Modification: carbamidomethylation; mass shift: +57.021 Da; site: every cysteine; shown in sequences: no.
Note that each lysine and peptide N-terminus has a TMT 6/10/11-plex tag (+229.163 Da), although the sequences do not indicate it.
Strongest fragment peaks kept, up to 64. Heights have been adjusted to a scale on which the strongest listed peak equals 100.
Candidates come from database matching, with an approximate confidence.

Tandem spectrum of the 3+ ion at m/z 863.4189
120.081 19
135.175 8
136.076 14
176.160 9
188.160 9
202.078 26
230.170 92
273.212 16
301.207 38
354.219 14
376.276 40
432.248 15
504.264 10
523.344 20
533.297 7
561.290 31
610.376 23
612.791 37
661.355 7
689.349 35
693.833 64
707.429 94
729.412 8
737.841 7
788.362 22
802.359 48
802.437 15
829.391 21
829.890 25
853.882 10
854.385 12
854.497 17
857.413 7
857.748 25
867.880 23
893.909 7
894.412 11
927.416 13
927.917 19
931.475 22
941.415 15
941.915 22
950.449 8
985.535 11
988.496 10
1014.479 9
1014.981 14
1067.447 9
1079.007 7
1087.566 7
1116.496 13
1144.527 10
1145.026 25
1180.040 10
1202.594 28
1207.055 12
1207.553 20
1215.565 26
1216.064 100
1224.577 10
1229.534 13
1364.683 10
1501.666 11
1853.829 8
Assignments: 120.081 is imm F, 136.076 is imm Y, 230.170 is tag ion, 273.212 is a1, 301.207 is b1, 354.219 is y4++, 376.276 is y1, 432.248 is b2, 523.344 is y2, 533.297 is a3, 561.290 is b3, 610.376 is y3, 661.355 is a4, 689.349 is b4, 693.833 is y9++, 707.429 is y4, 802.437 is b5, 829.391 is y12++, 829.890 is y12++ M+1, 854.497 is y5, 857.413 is precursor-H2O+++, 857.748 is precursor-NH3+++, 893.909 is y13++, 894.412 is y13++ M+1, 931.475 is b6, 950.449 is y14++, 985.535 is y6, 988.496 is b7, 1014.479 is y15++, 1014.981 is y15++ M+1, 1079.007 is y16++, 1087.566 is b8, 1144.527 is y17++, 1145.026 is y17++ M+1, 1202.594 is b9
Proposed peptides:
- AMEQIEGVDYSEMFPSFK with a sodium ion in place of a proton (+21.982 Da); the site is not settled 0.90
Neutral mass: 2587.235 Da

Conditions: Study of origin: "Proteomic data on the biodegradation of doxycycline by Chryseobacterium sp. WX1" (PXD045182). This one is from Chryseobacterium sp. P567. The sample: strain: WX1; material: cells; time: 24 h; medium: doxycycline degradation medium. Digest: trypsin. Which instrument and fragmentation? Orbitrap Exploris 480 and HCD.